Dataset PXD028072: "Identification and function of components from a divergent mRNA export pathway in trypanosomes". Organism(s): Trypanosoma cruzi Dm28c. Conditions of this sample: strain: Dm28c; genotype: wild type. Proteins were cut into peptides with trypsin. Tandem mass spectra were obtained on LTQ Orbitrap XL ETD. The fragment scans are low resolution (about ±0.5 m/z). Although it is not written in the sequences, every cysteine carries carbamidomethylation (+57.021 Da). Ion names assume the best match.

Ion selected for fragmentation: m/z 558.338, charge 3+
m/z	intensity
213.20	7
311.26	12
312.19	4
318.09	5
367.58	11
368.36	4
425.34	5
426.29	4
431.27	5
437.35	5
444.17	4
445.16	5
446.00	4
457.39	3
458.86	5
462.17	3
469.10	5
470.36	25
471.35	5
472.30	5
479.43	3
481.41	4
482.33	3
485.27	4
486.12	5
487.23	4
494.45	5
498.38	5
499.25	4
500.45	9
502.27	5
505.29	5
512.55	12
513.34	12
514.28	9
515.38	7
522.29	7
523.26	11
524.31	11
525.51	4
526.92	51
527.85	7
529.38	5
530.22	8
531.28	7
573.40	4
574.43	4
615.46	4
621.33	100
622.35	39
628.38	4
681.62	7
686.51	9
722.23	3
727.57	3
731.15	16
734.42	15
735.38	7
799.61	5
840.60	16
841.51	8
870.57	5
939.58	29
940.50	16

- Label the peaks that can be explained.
  524.31 is y4; 621.33 is y5 +P; 311.26 is y5²⁺; 734.42 is y6 +L; 481.41 is y9²⁺ +AGV; 731.15 is y14²⁺; 213.20 is b2 +VI; 425.34 is b4 +VL; 840.60 is b9; 939.58 is b10 +V; 470.36 is b10²⁺; 526.92 is b11²⁺ +L; 622.35 is y5 13C; 735.38 is y6 13C; 841.51 is b9 13C; 940.50 is b10 13C

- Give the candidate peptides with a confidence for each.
  VIVLSSLAGVLPSVYR (99%)